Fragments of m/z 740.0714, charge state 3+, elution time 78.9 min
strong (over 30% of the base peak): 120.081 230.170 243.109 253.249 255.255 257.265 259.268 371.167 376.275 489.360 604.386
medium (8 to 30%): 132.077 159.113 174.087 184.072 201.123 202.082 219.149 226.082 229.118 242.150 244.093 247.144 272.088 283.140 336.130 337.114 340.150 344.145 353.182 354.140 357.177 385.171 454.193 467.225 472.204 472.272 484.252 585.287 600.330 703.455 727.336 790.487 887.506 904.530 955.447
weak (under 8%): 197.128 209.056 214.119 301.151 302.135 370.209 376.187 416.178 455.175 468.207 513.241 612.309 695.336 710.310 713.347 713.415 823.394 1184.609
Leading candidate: NQQLQDLDLFVNSVDLK[TMT6plex]
Confidence in the match: 50%
Not ruled out: NQQLQDLDIFVNSVDIK[TMT6plex] - 50%
Marked peaks (top candidate):
| m/z | ion |
|---|---|
| 120.081 | imm F |
| 174.087 | internal NS-CO |
| 184.072 | internal NS-H2O |
| 201.123 | internal DL-CO |
| 202.082 | internal NS |
| 214.119 | internal VN |
| 219.149 | internal FV-CO |
| 226.082 | b(2)-NH3 |
| 229.118 | internal DL |
| 230.170 | whole tag |
| 242.150 | internal QL |
| 243.109 | b(2) |
| 244.093 | internal QD |
| 247.144 | internal FV |
| 283.140 | internal VNS-H2O |
| 301.151 | internal VNS |
| 302.135 | internal SVD |
| 344.145 | internal DLD |
| 354.140 | b(3)-NH3 |
| 357.177 | internal LQD |
| 370.209 | internal QQL |
| 371.167 | b(3) |
| 376.187 | internal DLF |
| 376.275 | y(1) |
| 416.178 | internal NSVD |
| 467.225 | b(4)-NH3 |
| 472.204 | internal QDLD |
| 484.252 | b(4) |
| 489.360 | y(2) |
| 604.386 | y(3) |
| 612.309 | b(5) |
| 703.455 | y(4) |
| 710.310 | b(6)-NH3 |
| 727.336 | b(6) |
| 790.487 | y(5) |
| 823.394 | b(7)-NH3 |
| 887.506 | y(6)-NH3 |
| 904.530 | y(6) |
| 955.447 | b(8) |

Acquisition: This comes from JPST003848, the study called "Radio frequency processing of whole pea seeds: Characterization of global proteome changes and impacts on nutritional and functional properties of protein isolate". The sample is from Lathyrus oleraceus subsp. oleraceus. The sample: material: seed protein isolate. Peptides were produced with trypsin as the protease. The data come from Q Exactive.